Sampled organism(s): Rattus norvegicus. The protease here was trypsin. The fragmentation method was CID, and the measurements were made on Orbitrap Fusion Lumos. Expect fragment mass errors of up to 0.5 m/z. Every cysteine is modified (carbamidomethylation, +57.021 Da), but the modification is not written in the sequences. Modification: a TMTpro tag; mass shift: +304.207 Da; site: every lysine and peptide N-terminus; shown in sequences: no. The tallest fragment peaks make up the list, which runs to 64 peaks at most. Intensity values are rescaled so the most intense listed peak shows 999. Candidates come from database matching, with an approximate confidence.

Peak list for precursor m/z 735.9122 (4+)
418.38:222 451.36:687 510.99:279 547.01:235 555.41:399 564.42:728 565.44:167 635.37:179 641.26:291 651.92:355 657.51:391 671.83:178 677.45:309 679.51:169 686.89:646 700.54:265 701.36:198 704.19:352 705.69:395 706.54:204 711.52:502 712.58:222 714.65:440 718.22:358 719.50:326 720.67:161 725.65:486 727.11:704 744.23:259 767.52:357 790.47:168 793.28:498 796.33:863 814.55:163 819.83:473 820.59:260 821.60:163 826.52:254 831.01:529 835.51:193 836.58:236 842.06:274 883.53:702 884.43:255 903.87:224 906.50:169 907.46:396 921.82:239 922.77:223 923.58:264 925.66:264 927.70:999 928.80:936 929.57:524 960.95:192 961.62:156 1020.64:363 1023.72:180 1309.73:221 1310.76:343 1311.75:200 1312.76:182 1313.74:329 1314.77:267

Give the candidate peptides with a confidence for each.
LHPDKNPNNPNAHGDFLK - 99%

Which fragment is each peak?
418.38 (b1), 451.36 (y1), 510.99 (y6 2+ or y11 3+), 555.41 (b2), 564.42 (y2), 565.44 (y2 isotope), 641.26 (b12 3+), 651.92 (y9 2+), 657.51 (b6 2+), 686.89 (b13 3+), 711.52 (y3), 712.58 (y3 isotope), 725.65 (y14 3+), 744.23 (b15 3+), 767.52 (b4), 793.28 (b16 3+), 796.33 (y16 3+), 814.55 (y12 2+), 819.83 (b9 2+), 826.52 (y4), 831.01 (b17 3+), 842.06 (y17 3+), 883.53 (y5), 884.43 (y5 isotope), 925.66 (b11 2+), 960.95 (b12 2+), 1020.64 (y6), 1313.74 (b6), 1314.77 (b6 isotope)

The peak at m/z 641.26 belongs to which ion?
The peak at m/z 641.26 is b12 3+: the first 12 residues (LHPDKNPNNPNA), charge 3+.

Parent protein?
DnaJ homolog subfamily C member 10 (Dnajc10, Q498R3), residues 62 to 79.